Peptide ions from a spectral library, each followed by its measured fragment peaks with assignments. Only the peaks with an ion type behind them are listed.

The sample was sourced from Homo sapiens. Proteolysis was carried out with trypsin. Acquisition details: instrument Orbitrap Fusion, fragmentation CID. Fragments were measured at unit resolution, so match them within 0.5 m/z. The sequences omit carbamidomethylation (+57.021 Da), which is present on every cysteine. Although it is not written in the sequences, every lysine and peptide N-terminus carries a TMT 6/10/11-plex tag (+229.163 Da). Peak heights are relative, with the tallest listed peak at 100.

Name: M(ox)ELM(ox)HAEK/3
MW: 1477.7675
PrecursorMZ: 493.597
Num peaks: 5
357.45 41 y4 2+
376.34 22 y1
452.41 100 b5 2+
505.35 63 y2
576.39 54 y3
P(correct): 0.99

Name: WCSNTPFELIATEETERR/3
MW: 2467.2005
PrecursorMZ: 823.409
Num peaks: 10
553.06 26 y9 2+
609.49 48 y10 2+
674.13 32 y11 2+ or b9-H2O 2+
682.88 38 b9 2+
747.46 63 y12 2+
777.26 37 b4
878.29 100 b5
879.39 43 b5 13C
903.66 75 y15 2+
1026.93 76 y17 2+
P(correct): 0.99

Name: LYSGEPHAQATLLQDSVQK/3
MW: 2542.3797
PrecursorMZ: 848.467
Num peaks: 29
376.26 12 y1
504.39 21 y2
505.36 7 y2 13C
507.51 17 b7 2+
543.00 10 b8 2+
603.37 9 y3
604.47 5 y3 13C
606.65 14 b9 2+
642.62 30 b10 2+
684.06 57 b11-H2O 2+
690.46 24 y4
691.58 7 y4 13C
693.02 23 b11 2+
740.83 62 b12-H2O 2+ or b12-NH3 2+
749.58 34 b12 2+
779.34 54 b5
780.35 20 b5 13C
806.11 100 b13 2+
869.99 24 b14 2+
883.17 57 y14 2+
927.68 39 b15 2+
933.28 40 y6
934.28 15 y6 13C
961.94 12 b16-H2O 2+
971.35 24 b16 2+
1020.90 19 b17 2+
1084.82 37 b18 2+
1260.52 8 y9
1261.45 6 y9 13C
P(correct): 0.99

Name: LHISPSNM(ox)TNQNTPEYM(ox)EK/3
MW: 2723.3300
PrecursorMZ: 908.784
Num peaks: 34
505.38 9 y2
593.37 14 b3
594.32 5 b3 13C
652.40 12 y3 or a4
670.64 4 b10 2+
680.34 24 b4
681.50 7 b4 13C
735.36 16 b11 2+
815.26 15 y4
816.29 5 y4 13C
833.77 62 b13-H2O 2+ or b13-NH3 2+
842.65 100 b13 2+
881.85 53 b14-H2O 2+
891.20 14 b14 2+
944.14 4 y5
945.10 3 y5 13C
955.57 13 b15 2+
978.29 12 b7
979.42 3 b7 13C
1014.35 13 y15-NH3 2+ or y15-H2O 2+
1022.65 9 y15 2+
1041.16 74 y6
1042.22 52 y6 13C
1066.80 10 y16 2+
1142.24 19 y7
1143.22 11 y7 13C
1174.98 5 b18 2+
1239.36 6 y8-NH3
1240.30 3 y8-NH3 13C
1256.29 9 y8
1257.32 7 y8 13C
1340.50 6 b10
1341.50 5 b10 13C
1468.67 4 b11
P(correct): 0.99

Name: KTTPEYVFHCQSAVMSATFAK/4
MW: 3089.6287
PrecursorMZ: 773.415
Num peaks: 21
376.30 19 y1
447.30 37 y2
448.33 6 y2 13C
594.39 29 y3
595.41 6 y3 13C
617.58 13 b11 3+
646.68 14 b12 3+
670.21 39 b13 3+
695.37 29 y4
696.36 6 y4 13C
703.31 100 b14 3+
746.94 47 b15 3+
756.35 13 y12-H2O 2+
761.53 9 a3
766.37 5 y5
799.68 19 b17 3+
833.34 51 b18 3+
853.45 16 y6
882.34 16 b19 3+
906.05 42 b20 3+
1054.18 24 b14 2+
P(correct): 0.98